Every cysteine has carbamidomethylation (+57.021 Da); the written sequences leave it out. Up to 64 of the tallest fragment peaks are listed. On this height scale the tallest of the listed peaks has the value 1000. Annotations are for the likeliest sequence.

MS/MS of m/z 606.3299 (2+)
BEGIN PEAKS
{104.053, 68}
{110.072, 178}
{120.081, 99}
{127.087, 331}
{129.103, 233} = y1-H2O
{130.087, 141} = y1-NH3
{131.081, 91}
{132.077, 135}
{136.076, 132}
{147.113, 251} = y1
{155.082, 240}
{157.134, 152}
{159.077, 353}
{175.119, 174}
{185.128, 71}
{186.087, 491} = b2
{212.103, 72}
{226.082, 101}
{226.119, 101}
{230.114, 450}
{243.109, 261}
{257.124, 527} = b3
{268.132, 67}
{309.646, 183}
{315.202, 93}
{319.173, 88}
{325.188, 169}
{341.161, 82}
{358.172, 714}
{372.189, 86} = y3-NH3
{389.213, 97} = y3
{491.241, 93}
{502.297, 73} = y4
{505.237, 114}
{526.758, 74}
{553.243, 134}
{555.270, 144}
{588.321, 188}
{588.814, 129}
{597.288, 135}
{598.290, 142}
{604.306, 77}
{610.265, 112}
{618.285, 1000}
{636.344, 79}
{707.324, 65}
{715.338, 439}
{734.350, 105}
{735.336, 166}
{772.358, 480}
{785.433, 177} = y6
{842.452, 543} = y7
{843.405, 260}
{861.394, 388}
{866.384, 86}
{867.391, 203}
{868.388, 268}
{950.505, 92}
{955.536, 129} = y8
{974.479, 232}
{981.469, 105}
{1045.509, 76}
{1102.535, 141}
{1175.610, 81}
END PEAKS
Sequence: ANAIGPWIQNK
Confidence in the match: 99%
Other contenders: none in contention
Mods: none; Molecular formula: C55H86N16O15; Mass error: -0.5 ppm; Bond coverage: 7 of 10; Source protein: Alpha-actinin-2 (ACTN2, P35609); Species: Homo sapiens; Termini: one end was not made by the enzyme

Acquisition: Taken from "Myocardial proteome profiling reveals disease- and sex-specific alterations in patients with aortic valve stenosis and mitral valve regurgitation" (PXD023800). Sample organism: Homo sapiens. Experimental condition: run type: pooled QC; method: Q Exactive HF-X, label-free data-dependent acquisition, unfractionated. Digest: trypsin. Fragmented using HCD.